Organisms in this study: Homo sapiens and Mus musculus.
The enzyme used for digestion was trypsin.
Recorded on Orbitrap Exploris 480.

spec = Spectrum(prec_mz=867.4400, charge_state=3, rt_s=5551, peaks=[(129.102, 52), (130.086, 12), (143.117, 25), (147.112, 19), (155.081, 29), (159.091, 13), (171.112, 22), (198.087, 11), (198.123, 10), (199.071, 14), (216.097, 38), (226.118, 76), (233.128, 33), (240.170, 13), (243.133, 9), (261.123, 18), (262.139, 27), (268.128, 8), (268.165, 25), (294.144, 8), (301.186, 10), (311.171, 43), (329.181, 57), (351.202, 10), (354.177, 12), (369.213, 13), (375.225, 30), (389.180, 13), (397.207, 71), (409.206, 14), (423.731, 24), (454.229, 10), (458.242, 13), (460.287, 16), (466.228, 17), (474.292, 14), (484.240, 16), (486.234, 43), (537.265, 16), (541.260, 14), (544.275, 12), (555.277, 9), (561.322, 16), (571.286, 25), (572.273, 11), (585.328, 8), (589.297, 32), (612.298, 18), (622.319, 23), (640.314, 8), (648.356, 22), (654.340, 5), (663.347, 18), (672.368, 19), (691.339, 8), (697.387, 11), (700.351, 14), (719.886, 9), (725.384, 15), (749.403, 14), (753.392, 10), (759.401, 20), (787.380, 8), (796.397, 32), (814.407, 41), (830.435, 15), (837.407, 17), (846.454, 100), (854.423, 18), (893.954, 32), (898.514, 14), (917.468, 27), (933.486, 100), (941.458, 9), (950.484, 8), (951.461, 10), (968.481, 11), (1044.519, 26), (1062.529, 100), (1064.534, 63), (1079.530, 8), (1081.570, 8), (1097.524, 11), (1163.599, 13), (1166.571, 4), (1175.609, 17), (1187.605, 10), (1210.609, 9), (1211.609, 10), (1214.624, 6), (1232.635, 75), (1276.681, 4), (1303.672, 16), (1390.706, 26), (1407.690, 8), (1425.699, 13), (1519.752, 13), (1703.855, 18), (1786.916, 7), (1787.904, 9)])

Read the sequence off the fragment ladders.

The precursor m/z of 867.4400 at charge 3+ translates to a neutral mass of 2599.298 Da.

y series (read from the C-terminus; start 19.018, water plus a proton):
y1 147.112: +128.094 = K
y2 262.139: +115.027 = D
y3 375.225: +113.086 = L/I
y4 474.292: +99.067 = V
y5 561.322: +87.030 = S
y6 648.356: +87.034 = S
y7 749.403: +101.047 = T
y8 846.454: +97.051 = P
y9 933.486: +87.032 = S
y10 1062.529: +129.043 = E
y11 1175.609: +113.080 = L/I
y12 1232.635: +57.026 = G
y13 1303.672: +71.037 = A
y14 1390.706: +87.034 = S
y15 1519.752: +129.046 = E
y(n) 1786.916: +267.164 = a stretch that the mass alone does not identify
Interval from the last y ion to the full peptide (MH+): 813.39 = a stretch that the mass alone does not identify

b ladder, read from the N-terminal end, beginning with a proton (1.007):
b2 216.097: +215.090 = a gap that may be N + T, or Q + S (this step gives no order)
b3 329.181: +113.084 = L/I
b5 589.297: +260.116 = a gap that may be L/I + M(+15.99), or P + Y (this step gives no order)
b7 814.407: +225.110 = a gap that may be P + Q (this step gives no order)
b9 968.481: +154.074 = a gap that may be G + P (this step gives no order)
b10 1081.570: +113.089 = L/I
b11 1210.609: +129.039 = E
b(n) 1425.699: +215.090 = a gap that may be N + T, or Q + S (this step gives no order)

Combined: <gap 215.090>L<gap 260.116><gap 225.110><gap 154.074>LESAGLESPTSSVLDK. These steps give only the mass of each gap. L = Leu or Ile.

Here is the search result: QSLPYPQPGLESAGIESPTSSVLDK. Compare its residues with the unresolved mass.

QS weighs 215.091, for the gap of 215.090.
PY weighs 260.116, for the gap of 260.116.
PQ weighs 225.111, for the gap of 225.110.
PG weighs 154.074, for the gap of 154.074.
Calculated mass 2599.302 Da; observed 2599.298 Da.

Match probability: 99%
Peak assignments: 129.102 is y1-H2O, 130.086 is y1-NH3, 143.117 is int GL-CO, 147.112 is y1, 155.081 is int PG, 171.112 is int GL, 198.087 is b2-H2O, 198.123 is int PQ-CO, 199.071 is b2-NH3, 216.097 is b2, 226.118 is int PQ, 233.128 is int PY-CO, 243.133 is int LE, 261.123 is int PY, 262.139 is y2, 268.165 is int PGL, 301.186 is a3, 311.171 is b3-H2O, 329.181 is b3, 375.225 is y3, 389.180 is int YPQ, 397.207 is int PGLE, 409.206 is b4-NH3, 423.731 is y8²⁺, 458.242 is y9-H2O²⁺, 474.292 is y4, 484.240 is int PGLES, 486.234 is int PYPQ, 555.277 is int PGLESA, 561.322 is y5, 571.286 is b5-H2O, 572.273 is b5-NH3, 589.297 is b5, 622.319 is int PQPGLE, 648.356 is y6, 749.403 is y7, 796.397 is b7-H2O, 814.407 is b7, 846.454 is y8, 893.954 is y18²⁺, 933.486 is y9, 951.461 is b9-NH3, 968.481 is b9, 1044.519 is y10-H2O, 1062.529 is y10, 1064.534 is b10-NH3, 1079.530 is y21-NH3²⁺, 1081.570 is b10, 1175.609 is y11, 1210.609 is b11, 1211.609 is b11+i, 1214.624 is y12-H2O, 1232.635 is y12, 1303.672 is y13, 1390.706 is y14, 1407.690 is b14-H2O, 1425.699 is b14, 1519.752 is y15, 1786.916 is y18, 1787.904 is y18+i
Further peaks fit a co-eluting peptide: KVTSVVFHPSQDLVFSASPDATIR/3 at m/z 867.79, with 460.287 is y4, 672.368 is y6, 759.401 is y7, 830.435 is y8, 898.514 is b8, 917.468 is y9, 1163.599 is y11, 1276.681 is y12, 1703.855 is y16